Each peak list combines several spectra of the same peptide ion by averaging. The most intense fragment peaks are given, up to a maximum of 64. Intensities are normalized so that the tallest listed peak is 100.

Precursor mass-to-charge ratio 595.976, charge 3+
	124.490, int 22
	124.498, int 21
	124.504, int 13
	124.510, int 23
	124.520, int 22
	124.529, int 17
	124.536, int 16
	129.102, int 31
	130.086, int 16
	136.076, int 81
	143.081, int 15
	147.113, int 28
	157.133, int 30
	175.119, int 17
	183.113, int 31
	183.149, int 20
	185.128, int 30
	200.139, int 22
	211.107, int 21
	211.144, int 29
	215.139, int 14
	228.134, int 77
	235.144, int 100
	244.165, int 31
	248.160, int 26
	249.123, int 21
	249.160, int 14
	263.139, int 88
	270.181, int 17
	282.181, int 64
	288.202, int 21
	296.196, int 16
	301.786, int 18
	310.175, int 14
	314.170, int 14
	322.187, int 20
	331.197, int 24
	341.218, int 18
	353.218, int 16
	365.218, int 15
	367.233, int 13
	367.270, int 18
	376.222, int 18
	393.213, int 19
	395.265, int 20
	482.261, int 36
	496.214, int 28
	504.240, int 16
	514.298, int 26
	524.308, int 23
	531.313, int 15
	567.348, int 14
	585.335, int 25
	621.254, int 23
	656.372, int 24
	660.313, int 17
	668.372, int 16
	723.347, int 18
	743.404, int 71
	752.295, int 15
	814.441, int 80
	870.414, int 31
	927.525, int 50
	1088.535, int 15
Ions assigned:
| m/z | ion |
|---|---|
| 136.076 | imm Y |
| 228.134 | b2 |
| 129.102 | y1-H2O |
| 244.165 | y2 |
| 147.113 | y1 |
| 331.197 | y3 |
| 200.139 | a2 |
| 211.107 | b2-NH3 |
| 341.218 | b3 |
| 723.347 | y13^2+ |
| 668.372 | y6 |
| 130.086 | y1-NH3 |
| 531.313 | y5 |
| 1088.535 | y9 |
| 314.170 | y3-NH3 |
Hits:
* LNLANTAEQYHSISPK (confidence 99%)
Modified residues: none
Bonds covered: 8 of 15
Order taken from the database: L1-N2, A4-A7, E8-Y10, S12-I13

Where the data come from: organism=Escherichia coli. MS2 fragmentation method: HCD.